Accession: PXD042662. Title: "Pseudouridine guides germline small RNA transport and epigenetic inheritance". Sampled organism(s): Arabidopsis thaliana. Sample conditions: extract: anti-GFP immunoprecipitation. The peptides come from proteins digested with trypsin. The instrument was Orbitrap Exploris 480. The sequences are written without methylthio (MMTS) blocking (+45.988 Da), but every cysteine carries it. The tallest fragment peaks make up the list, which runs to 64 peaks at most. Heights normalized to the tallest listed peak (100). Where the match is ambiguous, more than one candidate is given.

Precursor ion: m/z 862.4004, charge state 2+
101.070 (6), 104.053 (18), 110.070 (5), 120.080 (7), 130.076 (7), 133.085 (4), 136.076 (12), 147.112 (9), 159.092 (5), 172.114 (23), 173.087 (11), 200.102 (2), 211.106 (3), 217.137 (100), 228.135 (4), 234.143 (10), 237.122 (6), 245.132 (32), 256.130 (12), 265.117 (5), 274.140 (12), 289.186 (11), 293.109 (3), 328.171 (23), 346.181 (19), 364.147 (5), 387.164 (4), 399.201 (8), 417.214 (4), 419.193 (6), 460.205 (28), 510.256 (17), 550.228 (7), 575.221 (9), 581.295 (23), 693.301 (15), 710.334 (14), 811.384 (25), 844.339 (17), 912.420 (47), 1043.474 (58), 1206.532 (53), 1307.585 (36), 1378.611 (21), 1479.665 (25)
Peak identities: {"y(1)": 147.112, "y(4)": 510.256, "y(5)": 581.295, "y(6)": 710.334, "y(7)": 811.384, "y(8)": 912.420, "y(9)": 1043.474, "y(10)": 1206.532, "y(11)": 1307.585, "y(12)": 1378.611, "y(13)": 1479.665, "b(2)": 245.132, "b(3)": 346.181, "b(4)": 417.214, "y(6)-NH3": 693.301, "b(3)-H2O": 328.171, "b(4)-H2O": 399.201, "a(2)": 217.137, "internal TY-CO": 237.122, "internal TAT-H2O": 256.130, "internal TY": 265.117, "internal TAT": 274.140, "internal EAY": 364.147, "M immonium": 104.053, "Y immonium": 136.076}
Putative peptide: MITATYMTTEAYEAK
ID confidence: 99%
Modified residues: none
Formula: C75H118N16O26S2
Theoretical neutral mass: 1722.7845 Da
Error: +1.0 ppm